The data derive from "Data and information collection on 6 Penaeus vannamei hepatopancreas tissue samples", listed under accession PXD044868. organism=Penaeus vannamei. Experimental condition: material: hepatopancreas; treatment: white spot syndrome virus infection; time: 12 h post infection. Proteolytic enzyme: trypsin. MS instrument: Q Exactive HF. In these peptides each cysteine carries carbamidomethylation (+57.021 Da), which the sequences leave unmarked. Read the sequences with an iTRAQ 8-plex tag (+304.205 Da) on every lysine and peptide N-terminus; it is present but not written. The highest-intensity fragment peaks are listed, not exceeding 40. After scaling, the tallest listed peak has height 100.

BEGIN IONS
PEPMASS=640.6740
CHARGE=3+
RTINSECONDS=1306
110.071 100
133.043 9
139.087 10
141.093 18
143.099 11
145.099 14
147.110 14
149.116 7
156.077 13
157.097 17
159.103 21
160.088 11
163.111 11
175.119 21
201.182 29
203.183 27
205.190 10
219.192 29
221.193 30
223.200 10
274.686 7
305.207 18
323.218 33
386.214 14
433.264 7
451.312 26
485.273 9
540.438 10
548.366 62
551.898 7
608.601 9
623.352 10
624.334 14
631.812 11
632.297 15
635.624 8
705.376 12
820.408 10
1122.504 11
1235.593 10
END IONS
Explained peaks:
ion	m/z
y(1)	451.312
y(2)	548.366
y(2)++	274.686
b(5)	705.376
b(6)	820.408
b(9)	1122.504
b(10)	1235.593
imm(H)	110.071
imm(C(cam))	133.043
cleaved tag	305.207
Top candidate: GGTGQN(+0.98)CAALHPK, 98%
Chemical formula: C67[13C]14H134N24[15N]2O25S; Calculated monoisotopic mass: 1919.0145 Da; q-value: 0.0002; Source protein: Lectin D (C7M84_010890, A0A423T2W8); Position in protein: 126-138; Species: Penaeus vannamei; Observed mass: 1919.000 Da